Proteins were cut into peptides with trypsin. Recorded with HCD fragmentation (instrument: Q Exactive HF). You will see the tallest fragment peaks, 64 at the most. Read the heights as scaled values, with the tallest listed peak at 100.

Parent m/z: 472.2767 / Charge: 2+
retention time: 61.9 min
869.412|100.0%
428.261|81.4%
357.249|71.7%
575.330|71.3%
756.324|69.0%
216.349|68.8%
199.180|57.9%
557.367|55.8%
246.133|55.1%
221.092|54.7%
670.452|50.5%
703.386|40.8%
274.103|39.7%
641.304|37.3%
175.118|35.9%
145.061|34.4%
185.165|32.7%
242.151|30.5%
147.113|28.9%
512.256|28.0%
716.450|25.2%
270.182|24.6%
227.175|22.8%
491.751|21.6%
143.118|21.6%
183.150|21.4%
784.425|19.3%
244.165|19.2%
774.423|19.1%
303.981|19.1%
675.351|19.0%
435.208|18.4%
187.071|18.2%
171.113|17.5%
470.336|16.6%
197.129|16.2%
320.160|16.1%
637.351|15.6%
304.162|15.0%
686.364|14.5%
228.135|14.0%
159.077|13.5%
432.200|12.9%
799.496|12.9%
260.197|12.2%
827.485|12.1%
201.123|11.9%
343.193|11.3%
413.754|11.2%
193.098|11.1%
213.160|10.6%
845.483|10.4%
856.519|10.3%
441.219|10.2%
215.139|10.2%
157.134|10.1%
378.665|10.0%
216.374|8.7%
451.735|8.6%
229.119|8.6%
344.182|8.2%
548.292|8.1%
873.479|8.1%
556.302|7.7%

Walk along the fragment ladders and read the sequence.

Precursor at m/z 472.2767 and 2+, hence neutral mass 942.539 Da.

y ladder (C-terminus first), start = water + proton (19.018):
y1 147.113: +128.095 = K
y2 260.197: +113.084 = L/I
y3 357.249: +97.052 = P
y4 470.336: +113.087 = L/I
y5 557.367: +87.031 = S
y6 670.452: +113.085 = L/I
y7 799.496: +129.044 = E
y8 856.519: +57.023 = G
Last y ion to MH+: 87.03 = S

b ions, from the N-terminus, starting at a proton (1.007):
b2 145.061: +144.054 = a gap, perhaps G + S
b3 274.103: +129.042 = E

Peptide: SGEISLPIK | calculated mass: 942.539 Da. Note that the steps do not separate L from I.

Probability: 99%
Fragment annotation:
  145.061 b2
  147.113 y1
  260.197 y2
  270.182 y5-H2O++
  274.103 b3
  357.249 y3
  470.336 y4
  557.367 y5
  670.452 y6
  799.496 y7
  856.519 y8
Further peaks fit a co-eluting peptide: YGVIILDEAHER (3+, m/z 472.25): y1 175.118, b2 221.092, y2 304.162, b3 320.160, y3 441.219, y4 512.256, y5 641.304, y6 756.324, y7 869.412